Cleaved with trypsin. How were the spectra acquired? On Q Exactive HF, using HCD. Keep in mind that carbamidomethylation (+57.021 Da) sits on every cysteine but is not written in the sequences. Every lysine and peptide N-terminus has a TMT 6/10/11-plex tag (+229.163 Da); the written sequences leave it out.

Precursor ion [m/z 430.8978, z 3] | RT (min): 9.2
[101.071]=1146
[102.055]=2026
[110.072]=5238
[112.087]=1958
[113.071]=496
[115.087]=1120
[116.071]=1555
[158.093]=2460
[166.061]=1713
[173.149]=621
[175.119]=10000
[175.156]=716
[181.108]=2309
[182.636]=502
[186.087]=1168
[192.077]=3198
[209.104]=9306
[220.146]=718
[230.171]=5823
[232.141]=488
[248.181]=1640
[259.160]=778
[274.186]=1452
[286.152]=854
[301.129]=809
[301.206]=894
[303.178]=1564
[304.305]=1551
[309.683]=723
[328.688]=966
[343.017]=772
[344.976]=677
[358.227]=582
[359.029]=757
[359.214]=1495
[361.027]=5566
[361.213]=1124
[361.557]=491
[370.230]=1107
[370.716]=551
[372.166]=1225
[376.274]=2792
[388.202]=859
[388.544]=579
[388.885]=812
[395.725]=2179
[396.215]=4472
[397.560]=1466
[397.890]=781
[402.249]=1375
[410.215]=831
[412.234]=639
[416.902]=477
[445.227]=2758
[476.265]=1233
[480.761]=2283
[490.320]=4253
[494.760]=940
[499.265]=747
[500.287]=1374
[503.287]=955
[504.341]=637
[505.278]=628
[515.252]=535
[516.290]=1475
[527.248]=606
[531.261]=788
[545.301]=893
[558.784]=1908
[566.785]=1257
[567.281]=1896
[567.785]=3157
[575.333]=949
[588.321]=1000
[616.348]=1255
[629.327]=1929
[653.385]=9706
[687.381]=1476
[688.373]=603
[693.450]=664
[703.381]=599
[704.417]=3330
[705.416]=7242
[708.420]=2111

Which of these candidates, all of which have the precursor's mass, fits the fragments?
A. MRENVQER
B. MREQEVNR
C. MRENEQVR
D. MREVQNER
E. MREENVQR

E
Tally of matched b and y ions: 4 for A, 4 for B, 7 for C, 4 for D and 10 for E.

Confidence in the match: almost certain
Peak identities:
101.07	imm Q
102.06	imm E
112.09	imm R-NH3
158.09	y(1)-NH3
175.12	y(1)
230.17	intact tag
259.16	b(2)²⁺
286.15	y(2)-NH3
303.18	y(2)
361.21	b(1)
388.20	b(4)²⁺
402.25	y(3)
445.23	b(5)²⁺
494.76	b(6)²⁺
499.27	y(4)-NH3
500.29	b(2)-NH3
516.29	y(4)
558.78	b(7)²⁺
629.33	b(3)-NH3